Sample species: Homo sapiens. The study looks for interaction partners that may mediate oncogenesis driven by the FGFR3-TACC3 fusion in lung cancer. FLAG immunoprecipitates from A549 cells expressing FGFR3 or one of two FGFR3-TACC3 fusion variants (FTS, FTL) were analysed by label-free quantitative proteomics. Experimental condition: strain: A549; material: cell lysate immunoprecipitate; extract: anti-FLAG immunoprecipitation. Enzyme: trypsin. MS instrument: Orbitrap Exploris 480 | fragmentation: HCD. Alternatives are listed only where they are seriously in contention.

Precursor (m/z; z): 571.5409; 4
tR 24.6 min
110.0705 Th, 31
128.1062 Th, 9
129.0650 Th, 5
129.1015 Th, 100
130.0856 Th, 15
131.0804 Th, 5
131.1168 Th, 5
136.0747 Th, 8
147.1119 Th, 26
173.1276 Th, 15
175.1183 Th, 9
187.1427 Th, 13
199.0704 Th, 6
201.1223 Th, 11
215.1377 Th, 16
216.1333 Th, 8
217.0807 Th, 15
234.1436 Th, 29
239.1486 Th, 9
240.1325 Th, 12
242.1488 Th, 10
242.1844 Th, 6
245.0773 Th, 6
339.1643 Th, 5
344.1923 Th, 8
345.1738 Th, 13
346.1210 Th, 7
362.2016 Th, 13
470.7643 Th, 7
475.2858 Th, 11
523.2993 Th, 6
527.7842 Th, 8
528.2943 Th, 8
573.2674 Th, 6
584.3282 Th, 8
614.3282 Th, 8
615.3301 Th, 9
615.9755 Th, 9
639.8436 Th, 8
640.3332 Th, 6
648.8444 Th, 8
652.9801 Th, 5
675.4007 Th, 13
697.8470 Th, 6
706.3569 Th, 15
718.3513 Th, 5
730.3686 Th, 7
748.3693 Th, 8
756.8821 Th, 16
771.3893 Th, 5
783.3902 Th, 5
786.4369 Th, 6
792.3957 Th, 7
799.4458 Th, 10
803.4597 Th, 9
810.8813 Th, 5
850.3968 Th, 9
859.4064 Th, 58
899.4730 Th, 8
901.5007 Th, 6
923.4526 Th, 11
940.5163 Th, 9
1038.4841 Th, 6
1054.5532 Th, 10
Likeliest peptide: IKQNESATDEINHQSLIQSK, probability 0.99
Modifications: none | Precursor error: -6.9 ppm | Explained intensity: 64% | Protein: Serine protease FAM111B (FAM111B, Q6SJ93) | Protein's organism: Homo sapiens | Observed mass: 2282.134 Da | Stretches of unproven order: I1-K2, Q3-S6, S15-L16
Peak identities: 110.0705 imm(H), 129.1015 y1-H2O, 130.0856 y1-NH3, 147.1119 y1, 173.1276 int(SL-CO), 199.0704 int(ES-H2O), 201.1223 int(SL), 216.1333 y2-H2O, 217.0807 int(ES), 234.1436 y2, 242.1488 int(IQ), 242.1844 b2, 245.0773 int(DE), 344.1923 y3-H2O, 345.1738 y3-NH3, 346.1210 int(TDE), 362.2016 y3, 470.7643 y8++, 475.2858 y4, 527.7842 y9++, 584.3282 y10++, 639.8436 y11-H2O++, 640.3332 y11-NH3++, 648.8444 y11++, 675.4007 y6, 697.8470 y12-NH3++, 706.3569 y12++, 748.3693 y13-NH3++, 756.8821 y13++, 771.3893 b7, 783.3902 y14-H2O++, 786.4369 y7-NH3, 792.3957 y14++, 803.4597 y7, 940.5163 y8, 1054.5532 y9